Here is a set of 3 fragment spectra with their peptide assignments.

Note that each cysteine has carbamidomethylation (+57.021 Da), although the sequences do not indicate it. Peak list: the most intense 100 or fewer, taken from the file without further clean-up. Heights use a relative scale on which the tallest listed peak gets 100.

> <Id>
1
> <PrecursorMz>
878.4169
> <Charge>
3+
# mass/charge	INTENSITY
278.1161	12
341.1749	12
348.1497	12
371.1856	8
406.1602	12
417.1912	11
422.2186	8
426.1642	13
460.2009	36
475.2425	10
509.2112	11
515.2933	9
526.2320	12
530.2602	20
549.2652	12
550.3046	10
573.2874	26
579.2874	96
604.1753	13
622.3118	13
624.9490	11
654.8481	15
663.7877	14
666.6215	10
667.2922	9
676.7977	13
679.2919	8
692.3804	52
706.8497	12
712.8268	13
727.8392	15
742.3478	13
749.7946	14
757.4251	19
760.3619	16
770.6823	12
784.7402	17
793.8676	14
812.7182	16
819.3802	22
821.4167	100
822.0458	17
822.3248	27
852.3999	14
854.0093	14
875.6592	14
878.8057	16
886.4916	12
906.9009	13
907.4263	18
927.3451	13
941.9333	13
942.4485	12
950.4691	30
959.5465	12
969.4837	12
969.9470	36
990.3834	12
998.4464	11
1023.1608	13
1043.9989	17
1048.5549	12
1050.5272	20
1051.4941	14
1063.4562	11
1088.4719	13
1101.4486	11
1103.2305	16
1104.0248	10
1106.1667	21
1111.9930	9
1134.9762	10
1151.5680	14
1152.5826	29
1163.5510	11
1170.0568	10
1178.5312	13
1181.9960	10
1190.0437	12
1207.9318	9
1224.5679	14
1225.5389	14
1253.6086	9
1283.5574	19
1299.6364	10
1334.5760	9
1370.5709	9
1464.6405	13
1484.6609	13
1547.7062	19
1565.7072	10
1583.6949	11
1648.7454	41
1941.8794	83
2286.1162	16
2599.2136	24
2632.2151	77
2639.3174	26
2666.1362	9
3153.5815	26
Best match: EAFSLFDKDGDGSITTQELGTVM[Oxidation]R
How sure: fairly high, 90%
Calculated monoisotopic mass: 2632.2327 Da | Bonds covered: 9 of 23 | Protein match: Calmodulin-like protein 3 (Calml3, Q9D6P8) | Species: Mus musculus
Fragment ions:
- y5, 579.2874
- y6, 692.3804
- y7, 821.4167
- y8^2+, 475.2425
- y9, 1050.5272
- y10, 1151.5680
- y18^2+, 969.9470
- y21, 2286.1162
- b3, 348.1497
- b11, 1225.5389
- b15, 1583.6949
- b17^2+, 906.9009
- b18, 1941.8794
- y5-64, 515.2933
- b5-18, 530.2602
- b13-17^2+, 676.7977
- b14-18, 1464.6405
- b15-18, 1565.7072
- internal TTQE, 460.2009

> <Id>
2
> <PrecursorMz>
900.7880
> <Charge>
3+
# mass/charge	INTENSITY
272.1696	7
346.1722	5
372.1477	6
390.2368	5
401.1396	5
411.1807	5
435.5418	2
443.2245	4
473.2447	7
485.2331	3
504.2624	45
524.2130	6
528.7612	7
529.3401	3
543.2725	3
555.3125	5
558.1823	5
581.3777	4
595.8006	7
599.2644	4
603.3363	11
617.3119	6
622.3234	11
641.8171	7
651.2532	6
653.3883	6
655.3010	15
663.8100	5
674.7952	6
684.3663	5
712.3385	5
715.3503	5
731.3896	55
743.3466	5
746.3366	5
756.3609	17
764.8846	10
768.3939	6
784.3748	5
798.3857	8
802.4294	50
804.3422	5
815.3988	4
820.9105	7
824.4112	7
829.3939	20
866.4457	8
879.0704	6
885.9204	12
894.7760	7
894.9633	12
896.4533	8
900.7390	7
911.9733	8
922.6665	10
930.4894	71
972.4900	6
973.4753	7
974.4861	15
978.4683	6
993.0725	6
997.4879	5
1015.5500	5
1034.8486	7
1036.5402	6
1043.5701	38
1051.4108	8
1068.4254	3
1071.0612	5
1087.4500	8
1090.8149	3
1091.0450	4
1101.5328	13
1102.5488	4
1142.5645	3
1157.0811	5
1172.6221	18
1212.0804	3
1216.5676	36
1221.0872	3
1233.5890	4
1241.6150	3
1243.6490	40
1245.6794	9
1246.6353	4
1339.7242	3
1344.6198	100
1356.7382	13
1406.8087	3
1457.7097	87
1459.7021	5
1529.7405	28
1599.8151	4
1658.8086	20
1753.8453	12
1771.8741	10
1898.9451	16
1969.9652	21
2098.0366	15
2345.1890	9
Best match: KLDGETTDLQDQIAELQAQVDELK
How sure: high, 99%
Calculated monoisotopic mass: 2699.3501 Da | Bonds covered: 14 of 23 | Protein match: Myosin-10 (Myh10, Q61879) | Species: Mus musculus
Fragment ions:
- y4, 504.2624
- y5, 603.3363
- y6, 731.3896
- y7, 802.4294
- y8, 930.4894
- y9, 1043.5701
- y10, 1172.6221
- y11, 1243.6490
- y11^2+, 622.3234
- y12, 1356.7382
- y14, 1599.8151
- b5, 543.2725
- b9, 973.4753
- b10, 1101.5328
- b11, 1216.5676
- b12, 1344.6198
- b13, 1457.7097
- b14^2+, 764.8846
- b15^2+, 829.3939
- b17, 1898.9451
- b18, 1969.9652
- b19, 2098.0366
- b22^2+, 1221.0872
- y12-17, 1339.7242
- y16-18^2+, 911.9733
- b12-18^2+, 663.8100
- b14-17^2+, 756.3609
- b16-17, 1753.8453
- b22-18^2+, 1212.0804
- p-18^3+, 894.7760
- internal QDQ, 372.1477
- internal LQDQ, 485.2331

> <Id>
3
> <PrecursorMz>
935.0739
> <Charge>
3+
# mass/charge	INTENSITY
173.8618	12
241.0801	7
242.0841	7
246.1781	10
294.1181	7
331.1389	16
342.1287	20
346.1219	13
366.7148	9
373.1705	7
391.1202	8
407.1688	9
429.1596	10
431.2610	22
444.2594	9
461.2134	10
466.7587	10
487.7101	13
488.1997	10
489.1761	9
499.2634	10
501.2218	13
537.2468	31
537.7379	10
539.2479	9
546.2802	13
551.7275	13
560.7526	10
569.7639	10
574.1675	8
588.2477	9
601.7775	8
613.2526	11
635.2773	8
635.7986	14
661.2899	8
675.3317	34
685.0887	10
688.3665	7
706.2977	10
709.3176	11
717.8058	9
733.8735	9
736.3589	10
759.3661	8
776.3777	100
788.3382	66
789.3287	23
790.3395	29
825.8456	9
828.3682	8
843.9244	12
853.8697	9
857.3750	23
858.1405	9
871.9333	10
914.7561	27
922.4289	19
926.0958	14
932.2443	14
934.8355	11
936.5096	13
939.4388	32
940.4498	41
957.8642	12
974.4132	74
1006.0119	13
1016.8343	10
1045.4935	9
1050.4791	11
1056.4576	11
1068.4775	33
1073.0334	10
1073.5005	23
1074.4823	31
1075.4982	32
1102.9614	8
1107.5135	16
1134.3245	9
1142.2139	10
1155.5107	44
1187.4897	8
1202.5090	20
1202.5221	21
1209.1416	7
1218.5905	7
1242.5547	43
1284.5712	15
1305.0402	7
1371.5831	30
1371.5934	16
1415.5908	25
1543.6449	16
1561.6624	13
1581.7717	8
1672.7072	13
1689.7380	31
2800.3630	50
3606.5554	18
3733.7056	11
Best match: HVEMYQWVETEESSEYTEDGQVK
How sure: high, 99%
Calculated monoisotopic mass: 2802.1967 Da | Bonds covered: 14 of 22 | Protein match: Transmembrane protein 43 (Tmem43, Q9DBS1) | Species: Mus musculus
Fragment ions:
- y2, 246.1781
- y4, 431.2610
- y5, 546.2802
- y6, 675.3317
- y7, 776.3777
- y8, 939.4388
- y9, 1068.4775
- y10, 1155.5107
- y11, 1242.5547
- y12, 1371.5934
- b6, 788.3382
- b7, 974.4132
- b7^2+, 487.7101
- b8, 1073.5005
- b8^2+, 537.2468
- b9, 1202.5221
- b9^2+, 601.7775
- b12, 1561.6624
- y7-17, 759.3661
- y8-17, 922.4289
- y8-18^2+, 461.2134
- y9-18, 1050.4791
- y11-17^2+, 613.2526
- b8-17, 1056.4576
- b11-17, 1415.5908
- b12-18, 1543.6449
- a8, 1045.4935
- internal EES, 346.1219

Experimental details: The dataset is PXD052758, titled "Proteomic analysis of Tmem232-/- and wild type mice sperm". The analysed material came from Mus musculus. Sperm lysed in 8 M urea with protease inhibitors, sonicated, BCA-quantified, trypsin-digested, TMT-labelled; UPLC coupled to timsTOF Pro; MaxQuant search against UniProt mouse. Enzyme: trypsin. Acquisition was done on timsTOF Pro. Note that fragments of known charge are reported as if singly charged.